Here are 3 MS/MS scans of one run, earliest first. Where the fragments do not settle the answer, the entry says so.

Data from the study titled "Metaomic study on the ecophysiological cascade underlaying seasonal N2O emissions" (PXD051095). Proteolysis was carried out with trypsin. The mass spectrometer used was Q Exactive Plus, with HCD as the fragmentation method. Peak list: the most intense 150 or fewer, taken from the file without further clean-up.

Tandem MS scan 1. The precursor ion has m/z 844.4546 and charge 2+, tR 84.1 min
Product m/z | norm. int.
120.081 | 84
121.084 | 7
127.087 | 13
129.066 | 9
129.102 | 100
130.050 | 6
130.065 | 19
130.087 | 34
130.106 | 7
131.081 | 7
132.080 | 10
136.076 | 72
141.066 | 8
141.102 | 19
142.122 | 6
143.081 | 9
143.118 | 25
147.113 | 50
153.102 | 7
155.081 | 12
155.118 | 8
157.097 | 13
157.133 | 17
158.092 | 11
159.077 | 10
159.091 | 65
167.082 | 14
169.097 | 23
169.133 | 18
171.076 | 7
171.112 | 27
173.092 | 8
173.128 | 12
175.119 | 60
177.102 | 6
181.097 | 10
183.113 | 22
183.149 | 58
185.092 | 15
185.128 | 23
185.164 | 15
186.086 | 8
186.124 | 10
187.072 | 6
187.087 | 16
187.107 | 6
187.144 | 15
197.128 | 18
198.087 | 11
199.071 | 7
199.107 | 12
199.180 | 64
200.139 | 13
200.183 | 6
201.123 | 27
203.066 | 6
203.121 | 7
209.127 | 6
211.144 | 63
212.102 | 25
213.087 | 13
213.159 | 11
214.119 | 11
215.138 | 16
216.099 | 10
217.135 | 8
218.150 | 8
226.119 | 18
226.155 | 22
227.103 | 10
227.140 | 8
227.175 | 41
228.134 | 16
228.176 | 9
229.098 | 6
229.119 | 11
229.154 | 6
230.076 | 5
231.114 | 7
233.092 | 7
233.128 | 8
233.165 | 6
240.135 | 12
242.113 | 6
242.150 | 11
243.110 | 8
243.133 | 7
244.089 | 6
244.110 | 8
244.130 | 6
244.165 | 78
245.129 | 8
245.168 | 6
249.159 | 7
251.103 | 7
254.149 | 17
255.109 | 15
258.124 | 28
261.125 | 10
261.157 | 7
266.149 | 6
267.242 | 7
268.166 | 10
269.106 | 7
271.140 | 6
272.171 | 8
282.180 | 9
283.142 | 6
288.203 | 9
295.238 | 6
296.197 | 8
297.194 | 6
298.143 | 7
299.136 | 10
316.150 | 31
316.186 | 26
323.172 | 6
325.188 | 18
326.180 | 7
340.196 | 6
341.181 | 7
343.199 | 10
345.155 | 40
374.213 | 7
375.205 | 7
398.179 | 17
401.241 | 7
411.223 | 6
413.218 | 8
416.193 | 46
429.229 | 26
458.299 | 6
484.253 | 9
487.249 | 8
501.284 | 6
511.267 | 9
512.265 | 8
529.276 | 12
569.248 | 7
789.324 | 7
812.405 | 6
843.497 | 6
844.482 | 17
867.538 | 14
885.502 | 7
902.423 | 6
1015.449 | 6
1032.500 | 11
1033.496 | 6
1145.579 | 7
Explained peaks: 129.102 (y(1)-H2O), 130.087 (y(1)-NH3), 136.076 (Imm-Y), 147.113 (y(1)), 199.180 (a(2)), 200.183 (a(2) 13C), 226.155 (y(2)-H2O), 227.140 (y(2)-NH3), 227.175 (b(2)), 228.176 (b(2) 13C), 244.165 (y(2)), 245.168 (y(2) 13C), 296.197 (b(3)-H2O), 316.150 (int(ISD)), 375.205 (y(3)), 401.241 (a(4)), 411.223 (b(4)-H2O), 429.229 (b(4)), 812.405 (y(7)), 1032.500 (y(9)), 1033.496 (y(9) 13C), 1145.579 (y(10))
Best hit: IISDIIGYTAQHMPK selected as M+1
Confidence: possible, 45%

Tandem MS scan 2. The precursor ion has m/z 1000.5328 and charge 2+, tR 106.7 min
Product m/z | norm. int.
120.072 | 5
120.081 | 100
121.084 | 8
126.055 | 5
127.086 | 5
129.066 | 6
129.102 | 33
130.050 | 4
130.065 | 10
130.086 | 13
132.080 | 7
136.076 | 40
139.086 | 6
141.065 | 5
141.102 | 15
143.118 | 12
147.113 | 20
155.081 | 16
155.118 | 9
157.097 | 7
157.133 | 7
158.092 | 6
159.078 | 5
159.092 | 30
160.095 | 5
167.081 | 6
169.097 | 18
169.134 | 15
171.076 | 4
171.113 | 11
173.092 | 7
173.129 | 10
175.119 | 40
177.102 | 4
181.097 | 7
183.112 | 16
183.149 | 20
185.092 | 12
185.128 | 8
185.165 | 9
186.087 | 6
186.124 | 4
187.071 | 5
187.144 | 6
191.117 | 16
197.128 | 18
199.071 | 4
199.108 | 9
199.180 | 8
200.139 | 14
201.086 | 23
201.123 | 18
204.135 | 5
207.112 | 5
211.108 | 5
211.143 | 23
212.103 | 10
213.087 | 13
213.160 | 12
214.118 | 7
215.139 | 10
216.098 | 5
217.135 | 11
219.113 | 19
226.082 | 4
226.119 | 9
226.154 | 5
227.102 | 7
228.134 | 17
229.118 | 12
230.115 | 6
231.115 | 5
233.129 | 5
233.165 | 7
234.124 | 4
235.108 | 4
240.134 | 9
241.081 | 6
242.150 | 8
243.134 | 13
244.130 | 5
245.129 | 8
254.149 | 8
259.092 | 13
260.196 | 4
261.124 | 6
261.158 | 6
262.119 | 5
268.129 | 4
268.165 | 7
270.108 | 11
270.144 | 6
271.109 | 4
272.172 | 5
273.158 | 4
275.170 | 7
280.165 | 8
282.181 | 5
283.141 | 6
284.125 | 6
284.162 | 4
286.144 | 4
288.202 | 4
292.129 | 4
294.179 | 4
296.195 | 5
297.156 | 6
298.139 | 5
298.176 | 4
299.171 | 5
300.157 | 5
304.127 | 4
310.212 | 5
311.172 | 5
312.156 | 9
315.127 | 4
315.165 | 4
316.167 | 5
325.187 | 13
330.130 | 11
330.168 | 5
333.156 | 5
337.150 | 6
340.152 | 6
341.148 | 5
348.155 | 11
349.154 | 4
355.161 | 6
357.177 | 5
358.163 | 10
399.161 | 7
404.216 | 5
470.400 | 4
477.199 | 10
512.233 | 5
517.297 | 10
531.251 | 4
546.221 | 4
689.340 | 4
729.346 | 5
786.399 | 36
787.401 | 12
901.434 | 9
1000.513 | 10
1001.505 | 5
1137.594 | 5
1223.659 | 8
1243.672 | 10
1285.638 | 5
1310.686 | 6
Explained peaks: 120.081 (Imm-F), 121.084 (Imm-F 13C), 129.102 (y(1)-H2O), 130.086 (y(1)-NH3), 147.113 (y(1)), 191.117 (a(2)), 200.139 (y(2)-H2O), 201.123 (y(2)-NH3), 219.113 (b(2)), 268.165 (int(IPG)), 270.108 (int(PGD)), 271.109 (int(PGD) 13C), 275.170 (y(3)), 280.165 (int(LSP-H2O)), 298.176 (int(LSP)), 300.157 (int(LEG)), 325.187 (int(PLN)), 330.130 (int(AEE)), 340.152 (int(EEV-H2O)), 348.155 (b(3)), 358.163 (int(EEV)), 404.216 (y(4)), 477.199 (b(4)), 512.233 (int(PGDLE)), 517.297 (y(5)), 786.399 (y(8)), 787.401 (y(8) 13C), 1223.659 (y(12)), 1310.686 (b(12))
Best hit: FAEEVLSPLNIPGDLEGAK selected as M+1
Confidence: probable, 90%
Formula: C90H143N21O30
Explained intensity: 31%
Order not fixed by the main ion series: F1-A2, V5-S7, P8-I11, G13-D14, G17-A18

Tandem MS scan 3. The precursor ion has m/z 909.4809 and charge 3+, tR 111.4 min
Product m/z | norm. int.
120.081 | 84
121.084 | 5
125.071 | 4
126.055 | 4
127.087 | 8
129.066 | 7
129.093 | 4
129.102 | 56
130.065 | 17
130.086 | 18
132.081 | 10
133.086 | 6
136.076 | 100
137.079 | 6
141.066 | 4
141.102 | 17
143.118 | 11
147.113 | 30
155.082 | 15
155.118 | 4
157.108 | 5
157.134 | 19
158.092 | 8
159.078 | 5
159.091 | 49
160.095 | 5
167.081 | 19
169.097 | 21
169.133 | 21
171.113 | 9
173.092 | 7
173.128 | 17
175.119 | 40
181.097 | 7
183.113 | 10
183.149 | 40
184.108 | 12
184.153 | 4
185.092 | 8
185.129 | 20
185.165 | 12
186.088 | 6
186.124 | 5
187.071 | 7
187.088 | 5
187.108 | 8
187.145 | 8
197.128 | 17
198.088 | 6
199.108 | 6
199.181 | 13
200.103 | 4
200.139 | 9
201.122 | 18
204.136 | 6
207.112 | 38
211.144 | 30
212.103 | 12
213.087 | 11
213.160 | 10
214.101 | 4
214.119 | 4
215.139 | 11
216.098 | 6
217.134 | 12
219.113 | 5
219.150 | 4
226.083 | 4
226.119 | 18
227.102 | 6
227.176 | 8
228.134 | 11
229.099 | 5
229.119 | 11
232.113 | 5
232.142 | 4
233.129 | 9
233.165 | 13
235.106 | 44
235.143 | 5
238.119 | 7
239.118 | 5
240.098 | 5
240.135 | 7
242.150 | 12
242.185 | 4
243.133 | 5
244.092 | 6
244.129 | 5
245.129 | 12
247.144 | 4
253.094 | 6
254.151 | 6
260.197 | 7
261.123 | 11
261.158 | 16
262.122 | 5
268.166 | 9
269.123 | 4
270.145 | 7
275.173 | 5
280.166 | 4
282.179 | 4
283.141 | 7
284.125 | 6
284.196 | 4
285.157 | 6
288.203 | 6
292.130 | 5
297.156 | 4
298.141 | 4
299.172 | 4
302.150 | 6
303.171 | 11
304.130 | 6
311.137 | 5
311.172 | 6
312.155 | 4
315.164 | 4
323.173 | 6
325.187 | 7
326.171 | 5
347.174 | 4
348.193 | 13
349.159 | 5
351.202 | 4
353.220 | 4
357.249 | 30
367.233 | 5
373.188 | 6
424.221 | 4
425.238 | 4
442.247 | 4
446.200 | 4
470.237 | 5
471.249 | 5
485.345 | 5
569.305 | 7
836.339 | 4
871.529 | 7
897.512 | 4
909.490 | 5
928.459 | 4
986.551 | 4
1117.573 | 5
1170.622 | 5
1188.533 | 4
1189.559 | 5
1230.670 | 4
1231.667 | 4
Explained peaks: 120.081 (Imm-F), 121.084 (Imm-F 13C), 129.102 (y(1)-H2O), 130.086 (y(1)-NH3), 136.076 (Imm-Y), 137.079 (Imm-Y 13C), 147.113 (y(1)), 159.091 (Imm-W), 160.095 (Imm-W 13C), 207.112 (a(2)), 235.106 (b(2)), 242.150 (int(IAG)), 242.185 (y(2)-H2O), 260.197 (y(2)), 323.173 (int(PPQ)), 348.193 (b(3)), 357.249 (y(3)), 373.188 (int(PQF)), 470.237 (int(PPQF)), 485.345 (y(4)), 569.305 (int(PPQFV)), 871.529 (y(8)), 986.551 (y(9)), 1117.573 (y(10)), 1230.670 (y(11)), 1231.667 (y(11) 13C)
Best hit: YAIAGTYWPPQFVIMDGDTLKPLK selected as M+2
Confidence: likely, 80%